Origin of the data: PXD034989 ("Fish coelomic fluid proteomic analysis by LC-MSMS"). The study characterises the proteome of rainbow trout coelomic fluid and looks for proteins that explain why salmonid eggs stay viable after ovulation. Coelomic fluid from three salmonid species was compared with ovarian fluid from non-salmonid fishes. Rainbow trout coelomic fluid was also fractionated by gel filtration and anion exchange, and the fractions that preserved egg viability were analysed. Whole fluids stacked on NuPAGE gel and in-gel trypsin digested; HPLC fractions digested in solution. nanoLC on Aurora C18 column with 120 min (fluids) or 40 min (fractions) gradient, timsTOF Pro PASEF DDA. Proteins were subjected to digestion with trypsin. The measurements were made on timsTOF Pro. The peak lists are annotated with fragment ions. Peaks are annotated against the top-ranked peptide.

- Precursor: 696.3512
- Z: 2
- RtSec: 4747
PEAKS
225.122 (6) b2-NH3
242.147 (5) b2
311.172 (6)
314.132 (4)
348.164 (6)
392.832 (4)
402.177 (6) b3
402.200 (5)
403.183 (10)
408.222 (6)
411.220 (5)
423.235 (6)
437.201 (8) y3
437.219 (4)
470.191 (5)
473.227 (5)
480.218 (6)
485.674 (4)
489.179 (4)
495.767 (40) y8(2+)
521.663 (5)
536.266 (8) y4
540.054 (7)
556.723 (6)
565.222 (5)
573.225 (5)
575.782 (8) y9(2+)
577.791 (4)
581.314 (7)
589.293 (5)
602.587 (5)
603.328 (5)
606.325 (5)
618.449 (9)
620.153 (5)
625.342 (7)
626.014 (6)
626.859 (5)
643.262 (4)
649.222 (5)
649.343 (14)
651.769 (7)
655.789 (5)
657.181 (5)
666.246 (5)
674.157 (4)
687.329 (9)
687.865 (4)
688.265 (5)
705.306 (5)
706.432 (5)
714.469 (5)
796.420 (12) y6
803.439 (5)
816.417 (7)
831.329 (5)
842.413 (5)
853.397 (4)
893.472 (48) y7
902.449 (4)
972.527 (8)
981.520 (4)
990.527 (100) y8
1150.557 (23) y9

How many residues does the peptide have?
A total of 11 residues.

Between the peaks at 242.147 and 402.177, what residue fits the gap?
The distance between the peaks is 160.030, which fits the residue mass of cysteine (C) with carbamidomethylation, 160.031.

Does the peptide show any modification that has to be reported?
Yes, this peptide has carbamidomethylation on C3.

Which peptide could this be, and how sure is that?
LQC[Carbamidomethyl]PPFLVMMR
Match probability: 99%